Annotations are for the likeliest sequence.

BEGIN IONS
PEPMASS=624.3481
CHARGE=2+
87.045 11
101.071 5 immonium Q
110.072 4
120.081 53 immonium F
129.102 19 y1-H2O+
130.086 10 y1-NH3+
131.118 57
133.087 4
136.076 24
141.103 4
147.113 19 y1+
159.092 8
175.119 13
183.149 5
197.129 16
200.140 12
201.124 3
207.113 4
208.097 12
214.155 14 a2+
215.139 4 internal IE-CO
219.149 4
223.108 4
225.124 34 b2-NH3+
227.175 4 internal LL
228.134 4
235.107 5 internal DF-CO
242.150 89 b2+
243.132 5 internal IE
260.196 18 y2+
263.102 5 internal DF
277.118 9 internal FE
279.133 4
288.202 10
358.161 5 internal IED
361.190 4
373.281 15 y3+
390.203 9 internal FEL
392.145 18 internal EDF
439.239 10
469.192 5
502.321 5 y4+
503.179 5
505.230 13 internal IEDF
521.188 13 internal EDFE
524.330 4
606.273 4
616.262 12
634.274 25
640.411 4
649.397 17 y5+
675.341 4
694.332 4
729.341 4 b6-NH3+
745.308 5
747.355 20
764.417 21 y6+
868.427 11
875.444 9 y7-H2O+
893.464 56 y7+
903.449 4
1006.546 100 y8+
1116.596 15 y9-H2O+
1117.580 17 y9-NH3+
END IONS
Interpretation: LQIEDFELLK
Confidence: 0.99
Alternative assignments: none in contention
Chemical formula: C58H94N12O18; Calculated mass: 1246.6809 Da; Share of listed intensity explained: 65%; Bond coverage: 8 of 9; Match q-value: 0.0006; Order not shown by the fragments: L1-Q2

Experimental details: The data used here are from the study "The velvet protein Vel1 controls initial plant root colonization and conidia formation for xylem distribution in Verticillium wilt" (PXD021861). The sample under study is from Verticillium dahliae JR2. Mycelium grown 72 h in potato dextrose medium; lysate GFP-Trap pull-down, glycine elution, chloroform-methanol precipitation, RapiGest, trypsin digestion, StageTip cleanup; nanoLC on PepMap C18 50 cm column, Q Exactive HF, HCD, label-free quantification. Experimental condition: strain: JR2; material: mycelium; medium: potato dextrose medium; time: 72 h growth; extract: GFP-Trap affinity pull-down. Cleavage enzyme: trypsin. Mass spectrometer: Q Exactive HF. Where isotope peaks gave a fragment's charge, it was converted to its singly charged m/z.